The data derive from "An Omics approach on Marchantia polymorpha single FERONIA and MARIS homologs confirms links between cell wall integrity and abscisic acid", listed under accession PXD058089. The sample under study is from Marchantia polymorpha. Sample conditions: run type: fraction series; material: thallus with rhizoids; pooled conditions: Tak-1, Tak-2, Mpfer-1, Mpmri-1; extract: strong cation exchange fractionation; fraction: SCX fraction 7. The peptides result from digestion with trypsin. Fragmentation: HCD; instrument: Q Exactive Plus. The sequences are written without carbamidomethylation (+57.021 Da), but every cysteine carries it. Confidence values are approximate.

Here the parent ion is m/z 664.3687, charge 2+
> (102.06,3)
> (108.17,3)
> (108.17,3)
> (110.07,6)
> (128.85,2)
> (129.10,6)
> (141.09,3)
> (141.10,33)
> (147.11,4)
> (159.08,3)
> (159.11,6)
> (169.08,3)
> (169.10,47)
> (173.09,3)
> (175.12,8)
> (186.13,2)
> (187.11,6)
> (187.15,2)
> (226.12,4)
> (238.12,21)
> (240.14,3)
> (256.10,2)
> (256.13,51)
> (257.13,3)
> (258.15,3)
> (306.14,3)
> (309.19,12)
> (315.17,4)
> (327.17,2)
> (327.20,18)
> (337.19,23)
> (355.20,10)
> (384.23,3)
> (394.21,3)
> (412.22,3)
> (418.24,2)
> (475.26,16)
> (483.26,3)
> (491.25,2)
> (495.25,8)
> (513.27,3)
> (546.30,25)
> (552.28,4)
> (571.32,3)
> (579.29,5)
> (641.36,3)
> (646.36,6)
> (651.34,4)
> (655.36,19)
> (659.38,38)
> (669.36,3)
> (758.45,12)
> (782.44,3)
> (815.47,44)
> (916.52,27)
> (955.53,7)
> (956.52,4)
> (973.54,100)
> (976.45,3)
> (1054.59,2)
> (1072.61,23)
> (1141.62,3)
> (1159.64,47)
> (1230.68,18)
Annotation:
175.12: y1
475.26: y5
546.30: y6
659.38: y7
758.45: y8
815.47: y9
916.52: y10
973.54: y11
1072.61: y12
1159.64: y13
1230.68: y14
169.10: b2
256.13: b3
355.20: b4
412.22: b5
513.27: b6
669.36: b8
782.44: b9
641.36: y7-H2O
955.53: y11-H2O
956.52: y11-NH3
1054.59: y12-H2O
1141.62: y13-H2O
571.32: y13-H2O(2+)
238.12: b3-H2O
337.19: b4-H2O
394.21: b5-H2O
495.25: b6-H2O
552.28: b7-H2O
651.34: b8-H2O
141.10: a2
327.20: a4
655.36: parent-H2O(2+)
187.11: int. SV
315.17: int. ASVG
Assignment: PASVGTGVIAGGSVR
Probability: 99%
Chemical formula: C56H98N18O19 | Calculated monoisotopic mass: 1326.7256 Da | Mass error: -2.0 ppm | Intensity explained: 86% | Bonds covered: 11 of 14 | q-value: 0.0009 | Taxon: Marchantia polymorpha | Precursor neutral mass: 1326.723 Da